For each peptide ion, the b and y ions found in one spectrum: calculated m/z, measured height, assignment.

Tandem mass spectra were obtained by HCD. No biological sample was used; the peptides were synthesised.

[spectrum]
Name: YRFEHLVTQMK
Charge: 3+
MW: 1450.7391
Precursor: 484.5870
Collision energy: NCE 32
Peak;Product m/z;relative abundance;ion
1;136.0755;355;imm(Y)
2;147.1128;459;y1
3;278.1533;214;y2
4;367.1745;972;b5 2+
5;423.7165;537;b6 2+
6;473.2507;228;b7 2+
7;507.2596;401;y4
8;523.7745;55;b8 2+
9;587.8038;60;b9 2+
10;596.2827;553;b4
11;606.3279;544;y5
12;719.4120;375;y6
13;733.3416;999;b5
14;846.4257;133;b6
15;945.4941;63;b7

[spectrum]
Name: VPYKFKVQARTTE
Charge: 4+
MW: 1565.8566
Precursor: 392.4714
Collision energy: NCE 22
Peak;Product m/z;relative abundance;ion
1;148.0604;39;y1
2;197.1284;7;b2
3;249.1081;4;y2
4;382.2287;16;b6 2+
5;402.7141;5;y7 2+
6;406.5766;9;b10 3+
7;440.2592;10;b11 3+
8;457.5858;29;y11 3+
9;466.7616;7;y8 2+
10;473.9417;116;b12 3+
11;489.9367;999;y12 3+
12;506.2569;4;y4
13;540.2958;27;y9 2+
14;577.2940;10;y5
15;604.3433;69;y10 2+
16;685.8750;54;y11 2+
17;705.3526;8;y6
18;804.4210;5;y7

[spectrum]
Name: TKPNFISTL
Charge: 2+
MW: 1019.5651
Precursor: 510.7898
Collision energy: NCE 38
Peak;Product m/z;relative abundance;ion
1;132.1019;999;y1
2;221.1264;6;b4 2+
3;230.1499;386;b2
4;233.1496;739;y2
5;294.6606;16;b5 2+
6;320.1816;58;y3
7;327.2027;13;b3
8;441.2456;64;b4
9;588.3140;264;b5
10;701.3981;54;b6
11;788.4301;44;b7
12;791.4298;15;y7
13;889.4778;14;b8

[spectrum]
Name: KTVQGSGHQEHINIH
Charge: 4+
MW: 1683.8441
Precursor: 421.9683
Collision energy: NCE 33
Peak;Product m/z;relative abundance;ion
1;156.0768;999;y1
2;229.1421;33;b4 2+
3;230.1499;28;b2
4;248.6475;15;y4 2+
5;257.6528;6;b5 2+
6;269.1608;135;y2
7;317.1770;39;y5 2+
8;329.2183;90;b3
9;343.1738;64;y8 3+
10;362.1809;42;y9 3+
11;381.6983;8;y6 2+
12;383.2037;163;y3
13;391.1916;33;y10 3+
14;397.1951;6;b11 3+
15;398.2090;9;b8 2+
16;410.1988;22;y11 3+
17;445.7276;23;y7 2+
18;452.8849;11;y12 3+
19;457.2769;6;b4
20;462.2383;16;b9 2+
21;472.9041;20;b13 3+
22;485.9078;12;y13 3+
23;496.2878;101;y4
24;514.2570;61;y8 2+
25;519.5903;11;y14 3+
26;526.7596;19;b10 2+
27;542.7678;66;y9 2+
28;586.2838;48;y10 2+
29;595.2891;27;b11 2+
30;614.7945;160;y11 2+
31;633.3467;35;y5
32;678.8238;39;y12 2+
33;708.8525;5;b13 2+
34;762.3893;22;y6
35;795.4108;5;b8
36;890.4479;18;y7
37;1052.5120;4;b10

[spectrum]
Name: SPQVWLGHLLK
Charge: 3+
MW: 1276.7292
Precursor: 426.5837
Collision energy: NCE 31
Peak;Product m/z;relative abundance;ion
1;147.1128;362;y1
2;185.0921;325;b2
3;255.6736;187;y4 2+
4;260.1969;224;y2
5;284.1843;152;y5 2+
6;313.1506;141;b3
7;340.7263;93;y6 2+
8;373.2809;301;y3
9;412.2191;185;b4
10;433.7660;125;y7 2+
11;453.2350;64;b8 2+
12;483.3002;100;y8 2+
13;509.7771;9;b9 2+
14;510.3398;194;y4
15;547.3295;21;y9 2+
16;566.3191;42;b10 2+
17;567.3613;999;y5
18;595.8558;57;y10 2+
19;598.2984;79;b5
20;680.4454;650;y6
21;768.4039;16;b7
22;866.5247;486;y7
23;905.4628;21;b8
24;965.5931;104;y8
25;1093.6517;11;y9

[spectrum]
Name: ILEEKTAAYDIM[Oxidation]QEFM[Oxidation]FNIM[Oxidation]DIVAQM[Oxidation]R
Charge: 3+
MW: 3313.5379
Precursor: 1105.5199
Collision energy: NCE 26
Peak;Product m/z;relative abundance;ion
1;175.1190;210;y1
2;227.1754;210;b2
3;322.1544;256;y2
4;450.2129;387;y3
5;521.2501;999;y4
6;613.3555;128;b5
7;620.3185;736;y5
8;714.4033;119;b6
9;733.4025;177;y6
10;785.4404;162;b7
11;826.3978;180;b14 2+
12;848.4294;318;y7
13;856.4775;290;b8
14;995.4648;460;y8
15;1019.5408;298;b9
16;1108.5490;330;y9
17;1134.5677;197;b10
18;1160.5475;123;b19 2+
19;1222.5918;313;y10
20;1247.6519;235;b11
21;1369.6603;189;y11

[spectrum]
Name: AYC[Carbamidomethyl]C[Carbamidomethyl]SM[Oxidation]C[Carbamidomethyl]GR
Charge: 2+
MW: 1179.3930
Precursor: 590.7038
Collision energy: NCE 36
Peak;Product m/z;relative abundance;ion
1;232.1404;248;y2
2;235.1077;414;b2
3;392.1711;251;y3
4;395.1384;277;b3
5;473.6535;254;y7 2+
6;539.2065;272;y4
7;626.2385;838;y5
8;786.2692;999;y6
9;946.2998;877;y7

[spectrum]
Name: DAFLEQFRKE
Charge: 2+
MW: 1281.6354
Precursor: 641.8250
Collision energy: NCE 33
Peak;Product m/z;relative abundance;ion
1;148.0604;58;y1
2;187.0713;302;b2
3;276.1554;75;y2
4;334.1397;640;b3
5;354.1954;30;y5 2+
6;418.7167;75;y6 2+
7;432.2565;151;y3
8;447.2238;84;b4
9;475.2587;260;y7 2+
10;548.7929;339;y8 2+
11;576.2664;39;b5
12;579.3250;277;y4
13;584.3115;86;y9 2+
14;704.3250;5;b6
15;707.3835;503;y5
16;836.4261;999;y6
17;949.5101;685;y7
18;1007.4945;29;b8
19;1096.5786;150;y8
20;1135.5895;5;b9